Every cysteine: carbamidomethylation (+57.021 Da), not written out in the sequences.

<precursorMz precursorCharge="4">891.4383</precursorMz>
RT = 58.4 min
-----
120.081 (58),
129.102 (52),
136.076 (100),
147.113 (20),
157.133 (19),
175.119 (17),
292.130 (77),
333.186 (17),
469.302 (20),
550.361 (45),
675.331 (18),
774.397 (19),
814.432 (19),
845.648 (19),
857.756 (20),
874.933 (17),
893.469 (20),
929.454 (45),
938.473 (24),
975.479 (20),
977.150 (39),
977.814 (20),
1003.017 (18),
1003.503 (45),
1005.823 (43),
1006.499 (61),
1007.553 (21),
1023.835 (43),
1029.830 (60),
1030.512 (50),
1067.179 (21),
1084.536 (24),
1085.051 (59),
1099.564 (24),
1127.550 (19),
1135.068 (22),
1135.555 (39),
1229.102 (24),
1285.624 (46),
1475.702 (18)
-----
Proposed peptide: AIYQASGSTIDWTYSQGIKYSFTFELRDTGR via the M+1 peak (prob. 60%)
Precursor neutral mass: 3561.724 Da (M+1 peak)
Matched peaks: 120.081 immonium F, 136.076 immonium Y, 157.133 a_2, 175.119 y_1, 333.186 y_3, 975.479 b_10-NH3, 1003.017 y_17^2+, 1005.823 y_26^3+, 1084.536 y_18^2+, 1135.068 y_19^2+, 1285.624 y_21^2+

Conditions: In terms of species, the sample is from Homo sapiens. Enzyme: trypsin. Acquired with HCD fragmentation.